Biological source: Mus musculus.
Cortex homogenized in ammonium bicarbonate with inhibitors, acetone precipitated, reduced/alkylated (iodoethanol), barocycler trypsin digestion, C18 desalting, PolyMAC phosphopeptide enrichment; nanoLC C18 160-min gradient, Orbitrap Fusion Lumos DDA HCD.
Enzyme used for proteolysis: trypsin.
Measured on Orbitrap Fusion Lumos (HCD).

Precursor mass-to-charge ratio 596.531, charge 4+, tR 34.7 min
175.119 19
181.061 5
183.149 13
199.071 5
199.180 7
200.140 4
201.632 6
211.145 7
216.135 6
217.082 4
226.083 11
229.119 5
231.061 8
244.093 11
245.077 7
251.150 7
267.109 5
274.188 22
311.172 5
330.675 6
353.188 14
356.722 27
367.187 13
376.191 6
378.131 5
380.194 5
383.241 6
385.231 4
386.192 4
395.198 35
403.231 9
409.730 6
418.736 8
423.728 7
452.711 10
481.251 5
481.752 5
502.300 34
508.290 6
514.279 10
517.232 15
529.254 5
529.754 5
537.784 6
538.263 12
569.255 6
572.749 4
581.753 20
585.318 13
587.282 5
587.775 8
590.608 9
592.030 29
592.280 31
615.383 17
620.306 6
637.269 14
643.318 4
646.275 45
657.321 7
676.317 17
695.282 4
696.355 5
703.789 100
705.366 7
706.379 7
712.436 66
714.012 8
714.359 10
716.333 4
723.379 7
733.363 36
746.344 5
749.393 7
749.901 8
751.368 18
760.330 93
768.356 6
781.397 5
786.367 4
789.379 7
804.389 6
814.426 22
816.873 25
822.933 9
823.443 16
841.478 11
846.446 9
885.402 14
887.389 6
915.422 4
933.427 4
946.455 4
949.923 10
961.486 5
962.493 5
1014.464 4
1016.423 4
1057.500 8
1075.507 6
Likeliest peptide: ENIKEHLLDEEEDEEEARR
Probability correct: 0.99
Modifications: none | Calculated mass: 2382.0935 Da | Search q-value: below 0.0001 | Species: Mus musculus | Order not shown by the fragments: E1-N2, A17-R18
Annotated peaks: 175.119 -> y1; 201.632 -> y3²⁺; 217.082 -> internal-DE-CO; 226.083 -> b2-H2O; 229.119 -> internal-LD; 244.093 -> b2; 245.077 -> internal-DE; 251.150 -> internal-HL; 267.109 -> internal-EH; 330.675 -> y5²⁺; 367.187 -> b6-H2O²⁺; 376.191 -> b6²⁺; 380.194 -> internal-EHL; 385.231 -> y3-NH3; 386.192 -> y6-H2O²⁺; 395.198 -> y6²⁺; 423.728 -> b7-H2O²⁺; 452.711 -> y7²⁺; 508.290 -> internal-IKEH; 514.279 -> y4-NH3; 517.232 -> y8²⁺; 537.784 -> b9-H2O²⁺; 572.749 -> y9-H2O²⁺; 581.753 -> y9²⁺; 590.608 -> y14³⁺; 592.030 -> parent-H2O⁴⁺; 592.280 -> parent-NH3⁴⁺; 637.269 -> y10-H2O²⁺; 643.318 -> y5-NH3; 646.275 -> y10²⁺; 676.317 -> y16³⁺; 695.282 -> y11-NH3²⁺; 703.789 -> y11²⁺; 714.012 -> y17³⁺; 723.379 -> a6; 733.363 -> b6-H2O; 751.368 -> b6; 760.330 -> y12²⁺; 789.379 -> y6; 816.873 -> y13²⁺; 846.446 -> b7-H2O; 885.402 -> y14²⁺; 887.389 -> y7-NH3; 949.923 -> y15²⁺; 1016.423 -> y8-NH3
Looks chimeric with: DDFTQAMHVK (2+), giving 231.061 -> b2; 378.131 -> b3; 383.241 -> y3; 585.318 -> y5; 814.426 -> y7